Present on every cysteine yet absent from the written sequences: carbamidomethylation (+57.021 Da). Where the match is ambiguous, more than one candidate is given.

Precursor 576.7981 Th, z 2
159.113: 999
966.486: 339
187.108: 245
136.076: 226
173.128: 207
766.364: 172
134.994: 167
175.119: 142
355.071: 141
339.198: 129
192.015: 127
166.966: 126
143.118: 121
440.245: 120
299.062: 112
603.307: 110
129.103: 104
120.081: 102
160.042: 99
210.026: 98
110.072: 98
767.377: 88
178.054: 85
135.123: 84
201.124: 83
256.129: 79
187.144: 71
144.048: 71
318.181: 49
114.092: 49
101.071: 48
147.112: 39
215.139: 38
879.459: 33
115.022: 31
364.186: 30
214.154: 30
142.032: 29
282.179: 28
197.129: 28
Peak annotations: y2 at 282.179, y3 at 339.198, y4 at 440.245, y5 at 603.307, y6 at 766.364, y7 at 879.459, y8 at 966.486, b2 at 187.108, y1-H2O at 135.123, b3-H2O at 256.129, a2 at 159.113, internal SL-CO at 173.128, internal SL at 201.124, internal SLY at 364.186, imm(Y) at 136.076
Call: SVSLYYTGEK[Label:13C(6)]
Estimated probability: 0.99
Mods: a heavy SILAC label on K10 | Elemental formula: C46[13C]6H79N11O18 | Theoretical neutral mass: 1151.5806 Da | Error: +0.9 ppm | Cleavages seen: 7 of 9 | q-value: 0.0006 | Source protein: Nucleolin (Ncl, P09405) | Stretches of unproven order: S1-V2, E9-K10

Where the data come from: Derived from Mus musculus. The study asks whether TET1 has catalytic activity-independent functions at bivalent genes in mouse embryonic stem cells by mapping its protein interactome. FLAG-tagged TET1 immunoprecipitates were compared with empty-vector immunoprecipitates by SILAC, in two label-swapped biological replicates. Recorded for this sample: material: embryonic stem cells; silac mix: Tet1 FLAG IP (light) vs empty vector IP (heavy). Enzyme: trypsin. The spectra come from LTQ Orbitrap Velos, and fragmentation was by HCD.